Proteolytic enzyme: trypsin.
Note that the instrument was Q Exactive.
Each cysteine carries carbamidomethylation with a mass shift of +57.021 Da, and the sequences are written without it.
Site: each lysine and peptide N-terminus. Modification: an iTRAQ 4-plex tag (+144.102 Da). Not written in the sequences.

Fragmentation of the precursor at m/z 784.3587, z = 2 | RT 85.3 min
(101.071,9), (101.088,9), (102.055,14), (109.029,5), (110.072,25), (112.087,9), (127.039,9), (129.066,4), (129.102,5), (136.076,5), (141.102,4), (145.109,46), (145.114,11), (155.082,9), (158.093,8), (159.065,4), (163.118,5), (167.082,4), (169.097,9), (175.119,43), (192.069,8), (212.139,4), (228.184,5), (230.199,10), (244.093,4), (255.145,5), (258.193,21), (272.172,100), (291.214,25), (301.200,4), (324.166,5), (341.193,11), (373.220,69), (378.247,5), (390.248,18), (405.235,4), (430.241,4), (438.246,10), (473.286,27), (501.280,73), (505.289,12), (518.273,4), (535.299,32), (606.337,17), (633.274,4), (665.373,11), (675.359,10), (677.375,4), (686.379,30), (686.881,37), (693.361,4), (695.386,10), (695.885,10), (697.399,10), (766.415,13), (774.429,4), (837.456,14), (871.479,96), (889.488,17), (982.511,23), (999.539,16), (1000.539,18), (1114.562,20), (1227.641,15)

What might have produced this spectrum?
LDQPVS[Phospho]APPS[Phospho]PR
How sure: very strong

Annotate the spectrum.
272.172	y2
501.280	b3
373.220	b2
145.109	tag ion
175.119	y1
535.299	y5-H3PO4
473.286	a3
258.193	b1
606.337	y6-H3PO4
837.456	b7-H3PO4
766.415	b6-H3PO4
341.193	y3-H3PO4
230.199	a1
697.399	b5
438.246	y4-H3PO4
112.087	imm(R-NH3)
101.071	imm(Q)
169.097	internal AP
158.093	y1-NH3
255.145	y2-NH3
633.274	y5
141.102	internal AP-CO
244.093	internal DQ